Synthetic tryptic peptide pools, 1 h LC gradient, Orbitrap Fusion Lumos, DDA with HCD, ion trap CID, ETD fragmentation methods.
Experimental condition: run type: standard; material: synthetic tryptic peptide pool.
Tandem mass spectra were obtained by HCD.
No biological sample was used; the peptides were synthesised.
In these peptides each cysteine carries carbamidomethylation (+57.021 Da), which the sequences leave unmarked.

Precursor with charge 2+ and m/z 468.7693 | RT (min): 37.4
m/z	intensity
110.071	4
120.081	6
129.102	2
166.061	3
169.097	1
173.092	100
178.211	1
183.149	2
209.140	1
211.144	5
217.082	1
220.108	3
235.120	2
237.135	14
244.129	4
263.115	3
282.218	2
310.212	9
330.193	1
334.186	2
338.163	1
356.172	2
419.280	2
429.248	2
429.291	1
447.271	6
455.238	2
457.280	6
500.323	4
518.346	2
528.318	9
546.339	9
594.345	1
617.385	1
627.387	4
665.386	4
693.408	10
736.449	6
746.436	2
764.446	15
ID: VHPLVFAPG
Match probability: 99%
Alternative assignments: n/a
PTMs: none
Chemical formula: C46H69N11O10
Calculated monoisotopic mass: 935.5229 Da
Explained intensity: 85%
Bonds covered: 6 of 8
Labelled peaks: {"y2 +PG": 173.092, "y3 +A": 244.129, "b2 +VH": 237.135, "b3 +P": 334.186, "b4 +L": 447.271, "b5 +V": 546.339, "b6 +F": 693.408, "b7 +A": 764.446, "b7-18": 746.436, "a2": 209.140, "a4": 419.280, "a5": 518.346, "a7": 736.449, "AP internal": 169.097, "PL-28 internal": 183.149, "PL internal": 211.144, "HP internal": 235.120, "PLV internal": 310.212, "PLVF internal": 457.280, "PLVFA internal": 528.318, "imm. H": 110.071, "imm. F": 120.081}